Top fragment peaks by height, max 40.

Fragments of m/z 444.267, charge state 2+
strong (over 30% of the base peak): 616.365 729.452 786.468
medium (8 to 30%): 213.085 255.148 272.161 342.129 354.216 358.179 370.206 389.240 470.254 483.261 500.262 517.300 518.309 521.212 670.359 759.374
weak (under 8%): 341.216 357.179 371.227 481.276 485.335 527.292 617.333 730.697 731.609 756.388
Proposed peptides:
1. TGLVQELK (0.90)
Modified residues: none; Share of listed intensity explained: 54%; Bond coverage: 5 of 7; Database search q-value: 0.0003
Peak labels: 272.161 = b(3) | 357.179 = internal VQE | 371.227 = b(4) | 389.240 = y(3) | 481.276 = b(5)-H2O | 517.300 = y(4) | 616.365 = y(5) | 729.452 = y(6) | 786.468 = y(7)

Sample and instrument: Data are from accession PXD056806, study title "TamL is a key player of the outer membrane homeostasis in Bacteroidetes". The sample was sourced from Flavobacterium johnsoniae. The digesting enzyme was trypsin. Instrument: timsTOF Pro.